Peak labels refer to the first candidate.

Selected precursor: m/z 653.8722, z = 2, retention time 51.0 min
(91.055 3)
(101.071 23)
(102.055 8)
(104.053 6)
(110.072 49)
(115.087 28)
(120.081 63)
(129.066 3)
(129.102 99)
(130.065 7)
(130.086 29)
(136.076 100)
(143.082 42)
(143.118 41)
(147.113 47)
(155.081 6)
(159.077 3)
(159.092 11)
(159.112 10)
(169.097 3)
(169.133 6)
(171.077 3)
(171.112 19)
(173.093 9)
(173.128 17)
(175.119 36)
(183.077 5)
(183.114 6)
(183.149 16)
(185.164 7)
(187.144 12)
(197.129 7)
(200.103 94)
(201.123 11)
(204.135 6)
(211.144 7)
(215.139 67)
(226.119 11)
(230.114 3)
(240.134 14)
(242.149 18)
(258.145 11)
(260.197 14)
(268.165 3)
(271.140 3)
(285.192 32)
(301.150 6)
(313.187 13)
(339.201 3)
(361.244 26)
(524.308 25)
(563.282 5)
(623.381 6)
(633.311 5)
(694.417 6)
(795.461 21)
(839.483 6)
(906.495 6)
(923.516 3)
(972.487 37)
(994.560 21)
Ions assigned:
m/z 147.113: y1 +K
m/z 260.197: y2 +L
m/z 361.244: y3 +T
m/z 524.308: y4 +Y
m/z 623.381: y5 +V
m/z 694.417: y6 +A
m/z 795.461: y7 +T
m/z 923.516: y8 +Q
m/z 994.560: y9 +A
m/z 143.082: b2 +AA
m/z 200.103: b3 +G
m/z 313.187: b4 +L
m/z 129.102: y1-H2O
m/z 130.086: y1-NH3
m/z 339.201: y6-NH3++
m/z 906.495: y8-NH3
m/z 115.087: a2
m/z 285.192: a4
m/z 129.066: internal-AG
m/z 143.118: internal-GL-CO
m/z 155.081: internal-TA-H2O
m/z 171.112: internal-GL
m/z 173.093: internal-TA
m/z 187.144: internal-TL-CO
m/z 197.129: internal-TL-H2O
m/z 215.139: internal-TL
m/z 230.114: internal-QT
m/z 242.149: internal-AGL
m/z 301.150: internal-AQT
m/z 101.071: imm. Q
m/z 136.076: imm. Y
Candidate: AAGLAQTAVYTLK (prob. 99%)
Mods: none | Elemental formula: C59H99N15O18 | Precursor mass error: +0.5 ppm | Explained intensity: 69% | Cleavages seen: 11 of 12 | Neutral mass: 1305.730 Da | Order taken from the database: none

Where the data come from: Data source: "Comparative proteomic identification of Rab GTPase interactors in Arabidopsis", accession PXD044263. Organism: Arabidopsis thaliana. Conditions of this sample: strain: Col-0; material: roots; treatment: naphthyl acetic acid; dose: 5 µM; time: 3 days after treatment (17 days growth); medium: 0.3x Murashige and Skoog, 1% sucrose, liquid; extract: anti-GFP co-immunoprecipitation of crosslinked microsomes. The protein sample was treated with trypsin for digestion. Data acquired on Q Exactive.